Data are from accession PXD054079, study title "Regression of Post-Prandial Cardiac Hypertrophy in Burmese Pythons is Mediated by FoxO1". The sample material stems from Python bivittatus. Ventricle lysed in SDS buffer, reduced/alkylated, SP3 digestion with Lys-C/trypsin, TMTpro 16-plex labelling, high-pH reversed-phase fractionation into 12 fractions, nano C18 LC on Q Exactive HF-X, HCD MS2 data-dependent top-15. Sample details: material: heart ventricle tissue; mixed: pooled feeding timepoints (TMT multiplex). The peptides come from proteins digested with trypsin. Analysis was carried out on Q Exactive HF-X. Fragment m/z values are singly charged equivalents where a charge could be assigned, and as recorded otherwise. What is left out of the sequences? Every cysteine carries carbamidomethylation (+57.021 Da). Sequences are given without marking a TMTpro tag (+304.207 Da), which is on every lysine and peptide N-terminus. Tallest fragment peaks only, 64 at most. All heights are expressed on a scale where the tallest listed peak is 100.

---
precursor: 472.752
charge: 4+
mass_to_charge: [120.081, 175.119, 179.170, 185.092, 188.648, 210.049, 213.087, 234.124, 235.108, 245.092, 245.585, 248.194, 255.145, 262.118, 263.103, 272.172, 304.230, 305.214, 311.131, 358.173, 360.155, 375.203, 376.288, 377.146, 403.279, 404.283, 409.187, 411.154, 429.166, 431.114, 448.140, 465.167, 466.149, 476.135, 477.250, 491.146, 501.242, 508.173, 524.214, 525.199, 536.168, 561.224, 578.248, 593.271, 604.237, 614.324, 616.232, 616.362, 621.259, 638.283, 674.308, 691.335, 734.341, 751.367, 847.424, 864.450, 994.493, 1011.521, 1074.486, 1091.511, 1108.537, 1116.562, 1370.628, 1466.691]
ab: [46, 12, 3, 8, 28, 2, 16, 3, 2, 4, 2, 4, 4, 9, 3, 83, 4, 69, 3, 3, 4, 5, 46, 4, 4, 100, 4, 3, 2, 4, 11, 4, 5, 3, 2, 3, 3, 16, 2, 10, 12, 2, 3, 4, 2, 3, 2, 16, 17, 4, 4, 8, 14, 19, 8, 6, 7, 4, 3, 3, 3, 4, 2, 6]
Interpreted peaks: b1 404.28 | y2 272.17 | intact tag 305.21 | a1 376.29 | imm(F) 120.08 | y6 751.37 | y5-NH3 621.26 | internal PD 213.09 | b3 616.36 | y4-NH3 508.17 | y6-NH3 734.34 | y1 175.12 | y4 525.20 | internal FN 262.12 | y7-NH3 847.42 | internal PD-CO 185.09 | y8-NH3 994.49 | y12-H2O 1466.69 | y7 864.45 | internal NFL 375.20 | internal PDF 360.16 | internal FNF 409.19 | y5 638.28 | y2-NH3 255.15 | y8 1011.52 | internal DFN 377.15 | y9-NH3 1108.54 | internal FN-CO 234.12 | y3 411.15 | y4 2+ 263.10 | y5-NH3 2+ 311.13 | internal DFNF 524.21 | y11-NH3 1370.63
Match: VPDFNFLLLNDPR and an aluminium ion in place of three protons (+23.958 Da), position not fixed by the fragments (90%)